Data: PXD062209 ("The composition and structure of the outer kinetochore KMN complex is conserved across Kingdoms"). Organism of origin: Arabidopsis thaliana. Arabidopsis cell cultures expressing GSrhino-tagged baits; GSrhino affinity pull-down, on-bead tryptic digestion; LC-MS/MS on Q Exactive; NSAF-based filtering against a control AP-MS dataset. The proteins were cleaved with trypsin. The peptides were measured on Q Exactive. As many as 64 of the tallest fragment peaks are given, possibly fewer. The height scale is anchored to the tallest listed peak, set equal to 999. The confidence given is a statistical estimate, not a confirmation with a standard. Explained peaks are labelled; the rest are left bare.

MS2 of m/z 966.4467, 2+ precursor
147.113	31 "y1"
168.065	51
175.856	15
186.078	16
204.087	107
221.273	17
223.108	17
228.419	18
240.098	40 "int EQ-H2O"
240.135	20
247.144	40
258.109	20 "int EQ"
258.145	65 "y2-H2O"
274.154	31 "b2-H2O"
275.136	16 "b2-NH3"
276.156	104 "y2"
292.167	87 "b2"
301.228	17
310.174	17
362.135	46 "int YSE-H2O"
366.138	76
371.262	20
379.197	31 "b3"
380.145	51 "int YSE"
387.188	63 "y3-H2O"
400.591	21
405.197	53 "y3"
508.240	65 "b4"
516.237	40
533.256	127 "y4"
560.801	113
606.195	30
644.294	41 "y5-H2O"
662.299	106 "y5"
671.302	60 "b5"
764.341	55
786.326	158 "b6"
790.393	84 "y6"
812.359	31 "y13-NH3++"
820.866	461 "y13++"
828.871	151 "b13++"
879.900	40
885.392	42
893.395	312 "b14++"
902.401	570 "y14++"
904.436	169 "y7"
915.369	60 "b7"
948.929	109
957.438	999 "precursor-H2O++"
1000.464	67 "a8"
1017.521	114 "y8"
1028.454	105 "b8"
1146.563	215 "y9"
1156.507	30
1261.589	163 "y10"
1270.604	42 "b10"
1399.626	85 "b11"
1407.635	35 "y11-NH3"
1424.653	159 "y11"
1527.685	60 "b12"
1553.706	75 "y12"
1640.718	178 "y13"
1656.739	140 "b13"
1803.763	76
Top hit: KYSEYDEINKEQEEK, confident, 99%
PTMs: none; Molecular formula: C83H126N20O33; Precursor mass error: -0.4 ppm; Share of listed intensity explained: 85%; Cleavages seen: 14 of 14; Neutral mass: 1930.879 Da